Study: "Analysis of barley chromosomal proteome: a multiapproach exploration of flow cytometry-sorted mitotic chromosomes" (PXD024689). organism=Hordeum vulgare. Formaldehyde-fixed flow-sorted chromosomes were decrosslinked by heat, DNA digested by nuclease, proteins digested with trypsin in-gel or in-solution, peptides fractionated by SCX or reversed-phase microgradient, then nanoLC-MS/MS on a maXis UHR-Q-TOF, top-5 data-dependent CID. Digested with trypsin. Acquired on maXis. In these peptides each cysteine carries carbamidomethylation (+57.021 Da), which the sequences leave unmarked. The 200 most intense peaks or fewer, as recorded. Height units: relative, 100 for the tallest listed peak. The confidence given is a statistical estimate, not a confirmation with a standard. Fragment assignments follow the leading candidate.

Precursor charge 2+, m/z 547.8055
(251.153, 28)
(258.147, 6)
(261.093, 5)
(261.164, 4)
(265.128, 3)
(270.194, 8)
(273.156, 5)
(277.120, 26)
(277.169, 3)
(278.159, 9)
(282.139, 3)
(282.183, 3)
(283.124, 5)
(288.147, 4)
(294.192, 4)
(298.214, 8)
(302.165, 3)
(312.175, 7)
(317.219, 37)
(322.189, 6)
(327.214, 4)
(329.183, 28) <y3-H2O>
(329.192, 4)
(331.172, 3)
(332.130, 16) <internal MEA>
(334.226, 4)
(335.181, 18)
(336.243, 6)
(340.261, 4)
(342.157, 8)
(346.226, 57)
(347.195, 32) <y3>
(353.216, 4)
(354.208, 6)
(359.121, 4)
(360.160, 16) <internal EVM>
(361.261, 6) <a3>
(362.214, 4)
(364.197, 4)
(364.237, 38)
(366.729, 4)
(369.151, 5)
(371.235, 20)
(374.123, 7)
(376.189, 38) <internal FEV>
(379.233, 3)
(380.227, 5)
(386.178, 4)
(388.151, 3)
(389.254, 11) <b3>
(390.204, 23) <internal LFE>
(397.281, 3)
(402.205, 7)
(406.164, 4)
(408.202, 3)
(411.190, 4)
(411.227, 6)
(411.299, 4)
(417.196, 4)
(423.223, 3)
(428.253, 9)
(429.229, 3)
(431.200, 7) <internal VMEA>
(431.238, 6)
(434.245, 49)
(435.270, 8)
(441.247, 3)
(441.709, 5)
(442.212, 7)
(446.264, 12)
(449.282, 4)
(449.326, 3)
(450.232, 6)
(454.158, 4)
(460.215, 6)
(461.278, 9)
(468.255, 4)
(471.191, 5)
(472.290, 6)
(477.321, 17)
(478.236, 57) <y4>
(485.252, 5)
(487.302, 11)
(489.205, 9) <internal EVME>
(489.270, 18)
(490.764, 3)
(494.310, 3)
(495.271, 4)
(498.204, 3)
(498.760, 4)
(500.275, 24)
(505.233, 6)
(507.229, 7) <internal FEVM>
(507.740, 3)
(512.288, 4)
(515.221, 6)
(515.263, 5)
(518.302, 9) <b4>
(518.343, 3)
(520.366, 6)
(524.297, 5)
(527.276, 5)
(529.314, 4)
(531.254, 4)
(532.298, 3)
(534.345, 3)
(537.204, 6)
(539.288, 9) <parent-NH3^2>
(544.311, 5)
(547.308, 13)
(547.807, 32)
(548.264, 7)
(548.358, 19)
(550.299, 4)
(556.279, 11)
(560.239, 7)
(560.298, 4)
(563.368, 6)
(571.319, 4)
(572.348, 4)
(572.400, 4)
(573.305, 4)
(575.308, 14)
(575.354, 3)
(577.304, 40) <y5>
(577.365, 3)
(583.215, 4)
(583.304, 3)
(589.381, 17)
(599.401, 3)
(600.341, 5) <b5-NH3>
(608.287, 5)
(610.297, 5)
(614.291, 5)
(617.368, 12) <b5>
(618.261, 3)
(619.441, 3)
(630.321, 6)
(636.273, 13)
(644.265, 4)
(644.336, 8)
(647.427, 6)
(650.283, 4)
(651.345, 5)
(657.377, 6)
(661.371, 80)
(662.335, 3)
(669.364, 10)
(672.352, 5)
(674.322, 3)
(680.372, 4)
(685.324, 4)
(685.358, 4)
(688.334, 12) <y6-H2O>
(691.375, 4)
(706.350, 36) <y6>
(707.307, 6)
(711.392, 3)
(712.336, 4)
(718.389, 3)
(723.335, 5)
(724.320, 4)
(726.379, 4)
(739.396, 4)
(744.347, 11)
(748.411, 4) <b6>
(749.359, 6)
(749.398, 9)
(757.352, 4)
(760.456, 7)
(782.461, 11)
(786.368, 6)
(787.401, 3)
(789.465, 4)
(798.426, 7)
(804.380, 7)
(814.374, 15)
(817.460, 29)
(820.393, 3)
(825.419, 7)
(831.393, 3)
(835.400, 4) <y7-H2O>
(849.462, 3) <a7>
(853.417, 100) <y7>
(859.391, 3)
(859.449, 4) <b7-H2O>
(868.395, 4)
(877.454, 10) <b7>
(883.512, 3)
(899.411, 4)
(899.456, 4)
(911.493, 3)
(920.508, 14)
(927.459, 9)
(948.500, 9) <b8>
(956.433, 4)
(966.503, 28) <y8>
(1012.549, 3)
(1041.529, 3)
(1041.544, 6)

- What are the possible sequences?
  KLFEVMEAK, probability 99%
Further peaks fit a co-eluting peptide: IRIYDVGMK (2+, m/z 547.81): b2 = 270.194, y4 = 434.245, b5 = 661.371, y6 = 712.336, b7 = 817.460, y7 = 825.419